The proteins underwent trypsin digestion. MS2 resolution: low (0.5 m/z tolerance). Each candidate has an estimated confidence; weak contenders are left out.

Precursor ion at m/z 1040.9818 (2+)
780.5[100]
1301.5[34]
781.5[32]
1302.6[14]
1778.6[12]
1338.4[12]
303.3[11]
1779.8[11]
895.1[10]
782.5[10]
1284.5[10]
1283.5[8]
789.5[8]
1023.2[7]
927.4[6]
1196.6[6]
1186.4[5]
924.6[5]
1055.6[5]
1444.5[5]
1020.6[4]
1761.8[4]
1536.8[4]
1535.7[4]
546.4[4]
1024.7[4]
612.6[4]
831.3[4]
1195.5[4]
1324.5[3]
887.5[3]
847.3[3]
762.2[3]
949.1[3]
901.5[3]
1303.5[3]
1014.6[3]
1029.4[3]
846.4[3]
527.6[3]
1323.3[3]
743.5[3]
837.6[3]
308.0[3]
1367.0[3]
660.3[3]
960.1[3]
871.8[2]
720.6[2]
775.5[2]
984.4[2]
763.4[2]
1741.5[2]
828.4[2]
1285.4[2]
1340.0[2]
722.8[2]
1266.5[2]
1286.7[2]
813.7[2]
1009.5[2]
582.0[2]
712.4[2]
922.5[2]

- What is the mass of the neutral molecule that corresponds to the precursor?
  Taking the proton mass 1.00728 off the m/z and then multiplying by 2 gives 2079.949 Da.

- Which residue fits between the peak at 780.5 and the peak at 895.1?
  With a residue mass of 115.0, aspartate (D) matches the gap of 114.6.

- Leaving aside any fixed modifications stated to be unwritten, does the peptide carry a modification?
  The answer is no.

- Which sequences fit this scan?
  - INIDATDSGGELDPHGADQR 99%

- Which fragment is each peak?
  303.3	y2
743.5	b7
780.5	y7
781.5	y7 13C
887.5	b9
895.1	y8
984.4	y19++
1055.6	b11-H2O
1186.4	b12
1283.5	b13-H2O
1284.5	b13-NH3
1285.4	b13-NH3 13C
1301.5	b13
1302.6	b13 13C
1338.4	y13
1535.7	b15
1536.8	y15-H2O
1761.8	b18-NH3
1778.6	b18

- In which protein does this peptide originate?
  Macrofage activating glycoprotein (M408DRAFT_332704, A0A0C2W8Q9), residues 137 to 156.

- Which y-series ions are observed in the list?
  y2, y7, y8, y13 and y19.

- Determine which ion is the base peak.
  mz=780.5; ion=y7; description=the last 7 residues (PHGADQR), charge 1+

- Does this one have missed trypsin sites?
  There are none.